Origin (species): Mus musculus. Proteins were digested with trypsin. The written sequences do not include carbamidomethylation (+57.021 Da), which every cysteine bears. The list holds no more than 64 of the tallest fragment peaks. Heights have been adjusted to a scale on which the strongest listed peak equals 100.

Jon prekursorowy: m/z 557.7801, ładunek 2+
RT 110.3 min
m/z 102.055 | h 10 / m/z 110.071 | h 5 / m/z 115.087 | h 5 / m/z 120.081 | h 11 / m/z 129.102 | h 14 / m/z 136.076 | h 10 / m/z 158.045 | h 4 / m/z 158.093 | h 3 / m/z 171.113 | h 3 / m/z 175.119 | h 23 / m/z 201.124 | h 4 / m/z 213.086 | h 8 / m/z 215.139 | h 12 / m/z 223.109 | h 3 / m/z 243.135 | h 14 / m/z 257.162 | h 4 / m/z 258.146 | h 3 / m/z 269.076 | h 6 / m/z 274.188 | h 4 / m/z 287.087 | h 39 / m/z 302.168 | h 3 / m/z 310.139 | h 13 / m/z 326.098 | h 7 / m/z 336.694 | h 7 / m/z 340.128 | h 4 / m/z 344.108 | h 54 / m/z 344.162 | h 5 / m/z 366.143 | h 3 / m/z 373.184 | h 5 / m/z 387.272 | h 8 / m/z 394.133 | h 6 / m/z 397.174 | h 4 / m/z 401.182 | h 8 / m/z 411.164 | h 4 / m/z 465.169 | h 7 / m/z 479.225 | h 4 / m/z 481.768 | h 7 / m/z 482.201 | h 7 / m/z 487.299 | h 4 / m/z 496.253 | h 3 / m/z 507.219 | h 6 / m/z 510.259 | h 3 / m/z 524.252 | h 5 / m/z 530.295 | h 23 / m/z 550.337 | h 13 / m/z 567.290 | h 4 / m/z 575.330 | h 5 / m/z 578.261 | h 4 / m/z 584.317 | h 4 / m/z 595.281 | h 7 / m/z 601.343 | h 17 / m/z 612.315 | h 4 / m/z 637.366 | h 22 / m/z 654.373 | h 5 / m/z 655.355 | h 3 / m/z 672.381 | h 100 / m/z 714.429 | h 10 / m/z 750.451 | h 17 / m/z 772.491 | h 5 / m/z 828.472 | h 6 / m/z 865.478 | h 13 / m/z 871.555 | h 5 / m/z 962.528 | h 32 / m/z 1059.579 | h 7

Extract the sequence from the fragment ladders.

The precursor sits at m/z 557.7801 with charge 2+, so the neutral mass is 1113.546 Da.

For the y series, read from the C-terminus and start from water plus a proton (19.018):
y1 175.119: +156.101 = R
y ion 575.330: +400.211 = an open gap
y ion 672.381: +97.051 = P
y ion 828.472: +156.091 = maybe R, or G + V; order not shown
Mass difference, last y ion to MH+: 286.08 = an open gap

The b series goes from the N-terminus, and its starting value is a proton (1.007):
b1 158.045: +157.038 = E with the terminal +27.99
b2 287.087: +129.042 = E
b3 344.108: +57.021 = G

The complement of y 672.381 lies 99.07 from b 344.108: V

These steps get as far as (+27.99)-EEGVP<400.211>R, leaving the gaps open.

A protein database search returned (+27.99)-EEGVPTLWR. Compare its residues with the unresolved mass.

TLW accounts for the 400.211 gap (calc. 400.211).
The peptide's calculated mass is 1113.545 Da.

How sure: 0.85
Ions assigned: imm E (102.055) | b1+ (158.045) | y1-NH3+ (158.093) | y1+ (175.119) | b2-H2O+ (269.076) | b2+ (287.087) | b3-H2O+ (326.098) | y5++ (336.694) | b3+ (344.108) | y4+ (575.330) | y5-H2O+ (654.373) | y5-NH3+ (655.355) | y5+ (672.381) | y7+ (828.472)